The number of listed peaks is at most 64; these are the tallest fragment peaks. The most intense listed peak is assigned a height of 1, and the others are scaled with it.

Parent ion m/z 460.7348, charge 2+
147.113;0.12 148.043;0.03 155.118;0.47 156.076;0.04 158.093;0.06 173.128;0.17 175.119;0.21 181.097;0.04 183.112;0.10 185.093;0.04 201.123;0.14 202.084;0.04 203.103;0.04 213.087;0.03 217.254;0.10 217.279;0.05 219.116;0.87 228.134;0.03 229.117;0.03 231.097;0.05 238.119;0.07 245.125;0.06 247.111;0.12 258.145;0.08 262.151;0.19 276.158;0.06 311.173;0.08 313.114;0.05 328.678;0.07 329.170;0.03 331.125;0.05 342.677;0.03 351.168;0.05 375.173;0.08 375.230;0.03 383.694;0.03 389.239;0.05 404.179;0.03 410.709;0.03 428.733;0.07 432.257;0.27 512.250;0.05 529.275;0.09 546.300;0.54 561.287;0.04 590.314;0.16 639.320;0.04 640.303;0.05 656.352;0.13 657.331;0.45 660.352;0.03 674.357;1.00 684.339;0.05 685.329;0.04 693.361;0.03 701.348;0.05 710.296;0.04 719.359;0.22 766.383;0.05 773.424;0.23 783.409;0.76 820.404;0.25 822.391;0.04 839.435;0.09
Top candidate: M[Oxidation]VQNGLSR (prob. 99%)
Molecular formula: C36H65N13O13S
Precursor mass error: +0.5 ppm
Cleavages seen: 6 of 7
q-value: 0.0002
From protein: Pyruvate carboxylase, mitochondrial (PC, P11498)
Protein positions: 921-928
Precursor neutral mass: 919.455 Da
Order not shown by the fragments: G5-L6
Assignments:
- 674.357: y6
- 219.116: a2
- 546.300: y5
- 657.331: y6-NH3
- 432.257: y4
- 773.424: y7
- 175.119: y1
- 262.151: y2
- 173.128: internal LS-CO
- 201.123: internal LS
- 656.352: y6-H2O
- 247.111: b2
- 183.112: b2-CH4SO
- 529.275: y5-NH3
- 375.173: b3
- 311.173: b3-CH4SO
- 258.145: internal GLS
- 428.733: precursor-CH4SO 2+
- 328.678: y6-H2O 2+
- 245.125: y2-NH3
- 158.093: y1-NH3
- 329.170: y6-NH3 2+
- 228.134: internal VQ

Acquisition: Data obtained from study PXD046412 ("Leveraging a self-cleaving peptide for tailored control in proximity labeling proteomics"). Sample from Homo sapiens. Sample details: material: cells; extract: streptavidin pull-down of biotinylated proteins. Proteolysis: trypsin. Source instrument: Q Exactive HF. Peaks come from MaxQuant's processed lists, in which most multiply charged fragments are given as 1+.